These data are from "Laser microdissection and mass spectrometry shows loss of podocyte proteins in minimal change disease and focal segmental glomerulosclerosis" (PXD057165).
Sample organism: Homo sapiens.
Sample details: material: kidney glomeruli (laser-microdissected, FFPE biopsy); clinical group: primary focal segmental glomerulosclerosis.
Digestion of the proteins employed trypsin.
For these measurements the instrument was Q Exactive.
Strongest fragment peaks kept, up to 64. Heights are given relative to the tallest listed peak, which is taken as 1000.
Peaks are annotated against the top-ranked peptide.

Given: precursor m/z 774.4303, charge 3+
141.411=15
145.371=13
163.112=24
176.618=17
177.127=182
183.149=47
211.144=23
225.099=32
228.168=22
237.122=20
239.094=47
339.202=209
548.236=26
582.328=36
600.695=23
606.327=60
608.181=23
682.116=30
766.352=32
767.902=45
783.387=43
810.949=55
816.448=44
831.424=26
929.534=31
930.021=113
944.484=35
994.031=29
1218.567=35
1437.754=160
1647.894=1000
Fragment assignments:
183.149  int. PL-28
211.144  int. PL
225.099  b2
237.122  y2
339.202  int. PIQ
606.327  b11^2
767.902  b14^2
929.534  b17^2
1437.754  b13
1647.894  b15
Putative IDs:
  HSPAPRPLVQQPEPLPIQVAF [90%]
Precursor mass error: -0.0 ppm
Organism: Homo sapiens
Neutral mass: 2320.269 Da
Cleavage: one end was not made by the enzyme
Order not shown by the fragments: H1-S2, P3-Q11, P12-E13, P16-I17, Q18-V19, A20-F21